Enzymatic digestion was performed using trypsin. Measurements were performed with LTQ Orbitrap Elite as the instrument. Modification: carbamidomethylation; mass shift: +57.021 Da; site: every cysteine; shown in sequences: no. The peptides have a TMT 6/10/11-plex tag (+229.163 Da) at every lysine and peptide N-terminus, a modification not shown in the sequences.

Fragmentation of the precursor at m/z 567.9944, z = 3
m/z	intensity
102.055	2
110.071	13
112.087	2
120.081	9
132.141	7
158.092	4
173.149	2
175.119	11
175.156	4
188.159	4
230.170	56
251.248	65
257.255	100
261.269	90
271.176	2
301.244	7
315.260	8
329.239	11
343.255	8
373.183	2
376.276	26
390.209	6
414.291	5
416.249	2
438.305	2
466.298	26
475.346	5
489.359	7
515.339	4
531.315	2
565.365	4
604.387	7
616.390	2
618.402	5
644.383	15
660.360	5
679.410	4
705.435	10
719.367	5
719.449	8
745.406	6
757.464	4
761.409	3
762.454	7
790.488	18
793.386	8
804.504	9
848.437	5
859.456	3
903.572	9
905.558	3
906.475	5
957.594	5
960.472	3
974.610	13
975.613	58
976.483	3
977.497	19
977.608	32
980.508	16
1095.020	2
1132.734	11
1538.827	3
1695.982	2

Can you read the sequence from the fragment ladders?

The precursor, m/z 567.9944 with charge state 3+, has neutral mass 1700.961 Da.

We read the y series from the C-terminus, starting from water plus a proton (19.018):
y1 376.276: +357.258 = K(+229.16)
y2 475.346: +99.070 = V
y3 604.387: +129.041 = E
y4 705.435: +101.048 = T
y5 762.454: +57.019 = G
Intact peptide (MH+) less the final y ion: 939.51 = an open gap

b series, read from the N-terminus, beginning at a proton (1.007):
b1 329.239: +328.232 = V with the terminal +229.16
b2 466.298: +137.059 = H
b3 565.365: +99.067 = V
b4 679.410: +114.045 = N

Joining the ladders at b 679.410 and y 762.454: 261.11 = maybe F + N; order not shown

Sequence with mass gaps: VHVN[261.11 Da]GTEVK.

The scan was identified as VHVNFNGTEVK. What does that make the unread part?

FN accounts for the 261.11 gap (calc. 261.111).
The whole peptide comes to 1700.962 Da, against 1700.961 measured.

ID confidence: 0.99
Peaks accounted for: 230.17 is cleaved tag | 376.28 is y1 | 466.30 is b2 | 980.51 is b7-NH3 | 110.07 is immonium H | 329.24 is b1 | 705.44 is y4 | 120.08 is immonium F | 301.24 is a1 | 604.39 is y3 | 762.45 is y5 | 475.35 is y2 | 679.41 is b4 | 565.37 is b3 | 102.06 is immonium E | 438.31 is a2